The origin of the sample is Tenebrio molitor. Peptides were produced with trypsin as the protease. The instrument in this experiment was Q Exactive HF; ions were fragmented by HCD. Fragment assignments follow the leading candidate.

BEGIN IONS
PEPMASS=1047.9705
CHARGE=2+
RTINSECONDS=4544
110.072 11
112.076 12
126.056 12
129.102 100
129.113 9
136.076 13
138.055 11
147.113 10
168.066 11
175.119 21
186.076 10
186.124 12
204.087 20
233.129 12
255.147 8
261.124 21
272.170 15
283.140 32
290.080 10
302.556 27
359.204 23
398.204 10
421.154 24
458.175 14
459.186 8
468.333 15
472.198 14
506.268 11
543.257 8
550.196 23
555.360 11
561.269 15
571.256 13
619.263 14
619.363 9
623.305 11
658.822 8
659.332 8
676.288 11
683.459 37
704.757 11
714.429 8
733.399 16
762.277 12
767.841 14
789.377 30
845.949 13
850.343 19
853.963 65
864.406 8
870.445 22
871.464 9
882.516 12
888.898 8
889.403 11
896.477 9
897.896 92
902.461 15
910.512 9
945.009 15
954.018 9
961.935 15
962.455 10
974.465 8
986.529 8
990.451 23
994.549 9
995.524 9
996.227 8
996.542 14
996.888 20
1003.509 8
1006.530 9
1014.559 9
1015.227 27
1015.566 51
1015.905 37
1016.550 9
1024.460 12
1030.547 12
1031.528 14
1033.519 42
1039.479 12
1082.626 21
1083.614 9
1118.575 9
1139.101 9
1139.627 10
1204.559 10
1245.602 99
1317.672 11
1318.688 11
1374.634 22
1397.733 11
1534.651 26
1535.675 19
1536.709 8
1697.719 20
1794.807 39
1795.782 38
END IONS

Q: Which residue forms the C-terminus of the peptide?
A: Residue: arginine (R).

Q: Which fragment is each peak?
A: [(175.119, "y1"), (272.170, "y2"), (359.204, "y3"), (506.268, "y4"), (619.363, "y5"), (733.399, "y6"), (870.445, "y7"), (1033.519, "y8"), (1245.602, "y10"), (623.305, "y10^2"), (1374.634, "y11"), (1534.651, "y12"), (767.841, "y12^2"), (1697.719, "y13"), (1794.807, "y14"), (897.896, "y14^2"), (961.935, "y15^2"), (990.451, "y16^2"), (398.204, "b4"), (561.269, "b5"), (850.343, "b7"), (255.147, "y2-NH3"), (888.898, "y14-H2O^2"), (889.403, "y14-NH3^2"), (283.140, "b3-H2O"), (543.257, "b5-H2O"), (421.154, "int(PYC(+57.02))"), (550.196, "int(PYC(+57.02)E)"), (762.277, "int(PYC(+57.02)EPD)"), (110.072, "imm. H"), (129.113, "imm. R"), (136.076, "imm. Y")]

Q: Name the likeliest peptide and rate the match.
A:
- DGKPYC(+57.02)EPDYHNLFSPR | very high, 99%

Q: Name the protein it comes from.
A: RNA-splicing ligase RtcB homolog (GEV33_011812, A0A8J6HAA3), residues 896 to 912.

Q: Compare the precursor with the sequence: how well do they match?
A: The calculated m/z comes out at 1047.9705, for an error of 0.0 ppm.